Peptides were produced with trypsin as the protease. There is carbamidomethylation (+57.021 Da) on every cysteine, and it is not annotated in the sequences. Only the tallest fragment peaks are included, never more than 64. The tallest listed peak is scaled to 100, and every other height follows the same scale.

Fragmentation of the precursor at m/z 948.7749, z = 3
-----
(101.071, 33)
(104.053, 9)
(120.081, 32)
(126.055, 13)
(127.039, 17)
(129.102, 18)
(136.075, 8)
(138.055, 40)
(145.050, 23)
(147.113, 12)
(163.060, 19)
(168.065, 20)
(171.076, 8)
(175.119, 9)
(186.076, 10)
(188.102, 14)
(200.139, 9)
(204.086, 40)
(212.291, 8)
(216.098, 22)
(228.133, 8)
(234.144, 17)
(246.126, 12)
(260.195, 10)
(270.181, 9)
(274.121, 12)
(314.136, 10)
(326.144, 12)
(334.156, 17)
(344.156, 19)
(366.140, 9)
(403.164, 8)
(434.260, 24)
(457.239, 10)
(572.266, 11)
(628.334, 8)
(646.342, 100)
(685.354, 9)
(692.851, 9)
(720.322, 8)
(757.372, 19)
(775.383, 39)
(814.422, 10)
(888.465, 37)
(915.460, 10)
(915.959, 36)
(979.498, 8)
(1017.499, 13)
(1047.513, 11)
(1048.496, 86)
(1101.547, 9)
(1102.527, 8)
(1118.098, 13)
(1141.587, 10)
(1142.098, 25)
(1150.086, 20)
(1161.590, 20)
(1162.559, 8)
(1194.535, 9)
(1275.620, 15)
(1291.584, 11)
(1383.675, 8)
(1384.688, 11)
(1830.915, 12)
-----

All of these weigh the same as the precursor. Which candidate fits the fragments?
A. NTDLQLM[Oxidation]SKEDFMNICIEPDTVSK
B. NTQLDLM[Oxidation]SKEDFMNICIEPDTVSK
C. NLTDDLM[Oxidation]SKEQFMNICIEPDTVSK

Choice B (NTQLDLM[Oxidation]SKEDFMNICIEPDTVSK).

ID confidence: high, 98%
Fragment annotation: y1+ = 147.113, y2+ = 234.144, y4+ = 434.260, y6+ = 646.342, y7+ = 775.383, y8+ = 888.465, y9+ = 1048.496, y10+ = 1161.590, y11+ = 1275.620, y20++ = 1194.535, b2+ = 216.098, b3+ = 344.156, b4+ = 457.239, b5+ = 572.266, b6+ = 685.354, b9+ = 1047.513, b11+ = 1291.584, y1-H2O+ = 129.102, y6-H2O+ = 628.334, y7-H2O+ = 757.372, b3-H2O+ = 326.144, a2+ = 188.102, internal-NI-CO = 200.139, internal-NI = 228.133, internal-IC-CO = 246.126, internal-IC = 274.121, internal-PDT = 314.136, internal-CIE = 403.164, immonium Q = 101.071, immonium M = 104.053, immonium F = 120.081